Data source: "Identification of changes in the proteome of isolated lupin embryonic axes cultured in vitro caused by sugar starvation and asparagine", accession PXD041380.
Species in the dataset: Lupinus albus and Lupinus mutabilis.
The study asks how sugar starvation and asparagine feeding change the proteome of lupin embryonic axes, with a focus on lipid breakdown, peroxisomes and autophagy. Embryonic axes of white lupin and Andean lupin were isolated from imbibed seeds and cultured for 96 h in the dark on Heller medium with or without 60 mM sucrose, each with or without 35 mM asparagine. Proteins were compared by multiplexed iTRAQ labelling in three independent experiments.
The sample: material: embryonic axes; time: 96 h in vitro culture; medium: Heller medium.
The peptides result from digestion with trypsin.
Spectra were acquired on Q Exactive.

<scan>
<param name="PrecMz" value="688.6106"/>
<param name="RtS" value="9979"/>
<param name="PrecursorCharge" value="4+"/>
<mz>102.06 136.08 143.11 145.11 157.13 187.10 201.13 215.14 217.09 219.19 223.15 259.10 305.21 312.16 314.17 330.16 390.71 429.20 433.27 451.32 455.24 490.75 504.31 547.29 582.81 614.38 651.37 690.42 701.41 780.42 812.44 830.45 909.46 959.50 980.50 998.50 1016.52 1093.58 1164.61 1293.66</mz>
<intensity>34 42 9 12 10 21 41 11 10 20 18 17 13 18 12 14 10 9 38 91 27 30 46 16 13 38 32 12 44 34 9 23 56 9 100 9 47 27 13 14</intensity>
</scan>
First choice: [iTRAQ8plex]-QAFEEAIAELDTLGEESYK[iTRAQ8plex] (prob. 0.99)
PTMs: an iTRAQ 8-plex tag on the N-terminus and an iTRAQ 8-plex tag on K19; Formula: C108[13C]14H191N27[15N]2O42; Calculated mass: 2750.4112 Da; Precursor mass error: +0.8 ppm; Explained intensity: 64%; Cleavages seen: 15 of 18; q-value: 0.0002; Stretches of unproven order: L10-L13
Matched peaks: 980.50 b6+; 451.32 y1+; 909.46 b5+; 1016.52 y6+; 504.31 b2+; 701.41 y3+; 614.38 y2+; 433.27 b1+; 780.42 b4+; 651.37 b3+; 1093.58 b7+; 830.45 y4+; 1293.66 b9+; 1164.61 b8+; 305.21 tag ion; 314.17 int. EAI; 215.14 int. TL; 998.50 y6-H2O+; 429.20 int. AELD; 812.44 y4-H2O+; 959.50 y5+